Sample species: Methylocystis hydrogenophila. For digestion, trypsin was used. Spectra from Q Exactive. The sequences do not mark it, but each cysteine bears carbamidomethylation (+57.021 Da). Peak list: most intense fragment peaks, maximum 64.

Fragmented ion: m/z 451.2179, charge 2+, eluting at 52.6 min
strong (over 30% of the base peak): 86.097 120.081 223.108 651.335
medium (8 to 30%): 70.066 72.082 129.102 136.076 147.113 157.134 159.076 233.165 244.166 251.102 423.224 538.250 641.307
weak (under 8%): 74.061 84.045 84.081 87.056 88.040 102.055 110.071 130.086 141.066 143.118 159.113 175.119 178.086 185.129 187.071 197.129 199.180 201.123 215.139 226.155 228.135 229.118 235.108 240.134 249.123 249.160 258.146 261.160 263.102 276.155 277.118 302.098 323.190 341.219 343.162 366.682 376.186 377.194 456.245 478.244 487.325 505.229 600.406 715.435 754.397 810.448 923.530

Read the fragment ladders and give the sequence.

Taking the precursor at m/z 451.2179 with its charge of 2+, we get a neutral mass of 900.421 Da.

y ladder as read from the C-terminus, with water plus a proton (19.018) as the base:
y1 147.113: +128.095 = K
y2 276.155: +129.042 = E
y3 423.224: +147.069 = F
y4 538.250: +115.026 = D
y5 651.335: +113.085 = L/I
The last y ion falls 250.09 short of MH+, which corresponds to possibly S + Y (order not shown)

Sequence with mass gaps: (250.09 Da)LDFEK. L stands for leucine or isoleucine, which have the same mass.

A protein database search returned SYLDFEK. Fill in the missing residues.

250.09 = SY (calculated 250.095)
The whole peptide comes to 900.423 Da, against 900.421 measured.

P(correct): 0.99
Marked peaks: 84.05 -> imm. E-H2O, 84.08 -> imm. K-NH3, 86.10 -> imm. L/I, 88.04 -> imm. D, 102.06 -> imm. E, 120.08 -> imm. F, 129.10 -> y1-H2O, 130.09 -> y1-NH3, 136.08 -> imm. Y, 147.11 -> y1, 201.12 -> internal LD-CO, 223.11 -> a2, 229.12 -> internal LD, 235.11 -> internal DF-CO, 249.12 -> internal FE-CO, 251.10 -> b2, 258.15 -> y2-H2O, 263.10 -> internal DF, 276.16 -> y2, 277.12 -> internal FE, 376.19 -> internal LDF, 423.22 -> y3, 505.23 -> internal LDFE, 538.25 -> y4, 651.34 -> y5